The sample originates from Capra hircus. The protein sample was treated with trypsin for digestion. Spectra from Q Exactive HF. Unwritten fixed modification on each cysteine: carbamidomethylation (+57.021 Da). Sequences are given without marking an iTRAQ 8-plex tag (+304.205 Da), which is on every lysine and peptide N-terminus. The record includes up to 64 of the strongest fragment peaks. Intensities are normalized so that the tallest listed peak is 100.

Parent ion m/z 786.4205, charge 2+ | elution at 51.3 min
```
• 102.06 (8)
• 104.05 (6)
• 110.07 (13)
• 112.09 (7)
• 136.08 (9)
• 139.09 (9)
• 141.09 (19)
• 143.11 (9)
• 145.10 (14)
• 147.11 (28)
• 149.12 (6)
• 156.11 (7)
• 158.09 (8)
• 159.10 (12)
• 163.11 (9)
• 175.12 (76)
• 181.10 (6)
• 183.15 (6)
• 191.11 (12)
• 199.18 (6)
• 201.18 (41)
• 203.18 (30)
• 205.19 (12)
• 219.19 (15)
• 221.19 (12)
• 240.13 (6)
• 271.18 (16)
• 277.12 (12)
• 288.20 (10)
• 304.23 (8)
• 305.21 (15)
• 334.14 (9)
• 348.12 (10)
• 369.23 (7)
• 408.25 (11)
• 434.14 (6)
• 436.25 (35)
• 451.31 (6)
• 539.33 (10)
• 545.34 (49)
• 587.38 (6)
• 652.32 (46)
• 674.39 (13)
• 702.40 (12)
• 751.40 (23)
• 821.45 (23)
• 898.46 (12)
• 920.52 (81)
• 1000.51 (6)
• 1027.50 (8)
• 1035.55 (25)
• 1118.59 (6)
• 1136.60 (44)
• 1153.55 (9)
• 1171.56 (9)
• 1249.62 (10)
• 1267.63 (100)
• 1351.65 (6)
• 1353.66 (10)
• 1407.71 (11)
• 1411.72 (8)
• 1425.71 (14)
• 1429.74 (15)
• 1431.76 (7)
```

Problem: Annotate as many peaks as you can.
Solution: 175.12: y(1) +R, 288.20: y(2) +I, 545.34: y(5) +GSI, 674.39: y(6) +E, 821.45: y(7) +F, 920.52: y(8) +V, 1035.55: y(9) +D, 1136.60: y(10) +T, 436.25: b(1) +M, 652.32: b(3) +TD, 751.40: b(4) +V, 898.46: b(5) +F, 1027.50: b(6) +E, 1171.56: b(8) +GS, 158.09: y(1)-NH3, 271.18: y(2)-NH3, 1118.59: y(10)-H2O, 1153.55: b(8)-H2O, 408.25: a(1), 277.12: FE internal, 334.14: FEG internal, 102.06: imm(E), 104.05: imm(M), 112.09: imm(R-NH3)

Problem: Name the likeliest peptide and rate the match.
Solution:
1) MTDVFEGSIIR [confident]

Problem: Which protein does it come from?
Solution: Exosome RNA helicase MTR4 (MTREX, A0A452FXW2), residues 985 to 995; the same sequence is also encoded elsewhere (other genes: 2).

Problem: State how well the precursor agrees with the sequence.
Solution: Expected m/z 786.4239; deviation -4.3 ppm.